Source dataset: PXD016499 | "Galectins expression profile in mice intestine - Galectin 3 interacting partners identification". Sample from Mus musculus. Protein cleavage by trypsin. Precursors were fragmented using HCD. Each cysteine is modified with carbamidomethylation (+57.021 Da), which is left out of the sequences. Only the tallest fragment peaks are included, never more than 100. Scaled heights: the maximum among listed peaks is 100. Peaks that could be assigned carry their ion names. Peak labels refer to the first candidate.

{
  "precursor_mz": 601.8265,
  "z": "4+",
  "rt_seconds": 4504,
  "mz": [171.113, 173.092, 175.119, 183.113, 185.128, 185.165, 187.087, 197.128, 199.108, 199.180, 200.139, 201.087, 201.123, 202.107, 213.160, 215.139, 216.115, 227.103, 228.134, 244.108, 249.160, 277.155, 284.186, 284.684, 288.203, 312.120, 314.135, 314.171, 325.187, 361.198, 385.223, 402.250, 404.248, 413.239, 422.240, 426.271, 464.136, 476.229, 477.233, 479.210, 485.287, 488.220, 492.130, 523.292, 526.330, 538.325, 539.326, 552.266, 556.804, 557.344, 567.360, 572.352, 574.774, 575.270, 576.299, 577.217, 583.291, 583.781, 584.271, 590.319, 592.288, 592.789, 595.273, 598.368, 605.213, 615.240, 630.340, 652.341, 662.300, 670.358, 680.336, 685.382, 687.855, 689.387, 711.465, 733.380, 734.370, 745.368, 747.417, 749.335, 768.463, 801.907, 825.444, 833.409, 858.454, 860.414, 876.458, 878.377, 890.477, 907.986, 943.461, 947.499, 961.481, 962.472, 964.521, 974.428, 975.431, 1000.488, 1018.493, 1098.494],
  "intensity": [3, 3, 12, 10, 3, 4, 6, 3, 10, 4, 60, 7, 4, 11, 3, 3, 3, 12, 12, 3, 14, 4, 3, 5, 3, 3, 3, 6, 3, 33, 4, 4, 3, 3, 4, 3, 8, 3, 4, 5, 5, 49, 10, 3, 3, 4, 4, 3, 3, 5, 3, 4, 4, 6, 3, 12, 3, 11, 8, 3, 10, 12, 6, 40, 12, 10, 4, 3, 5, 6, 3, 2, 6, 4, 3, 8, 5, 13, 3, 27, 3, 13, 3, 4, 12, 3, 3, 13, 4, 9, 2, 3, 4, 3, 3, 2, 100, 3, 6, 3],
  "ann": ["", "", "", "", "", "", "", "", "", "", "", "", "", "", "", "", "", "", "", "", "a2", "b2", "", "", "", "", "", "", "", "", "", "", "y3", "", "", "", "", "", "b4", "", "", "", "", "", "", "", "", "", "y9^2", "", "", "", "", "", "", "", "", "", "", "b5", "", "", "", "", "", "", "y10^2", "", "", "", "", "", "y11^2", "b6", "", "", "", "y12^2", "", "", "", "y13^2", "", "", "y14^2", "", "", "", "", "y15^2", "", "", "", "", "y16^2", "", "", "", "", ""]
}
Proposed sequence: YLAEIVLIDDFSNKEHLKEK [90%]
Formula: C110H174N26O34
Error: +3.5 ppm
Intensity explained: 12%
Cleavages seen: 10 of 19
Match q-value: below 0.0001
From protein: N-acetylgalactosaminyltransferase 7 (Galnt7, Q80VA0)
Location: 238-257
Species: Mus musculus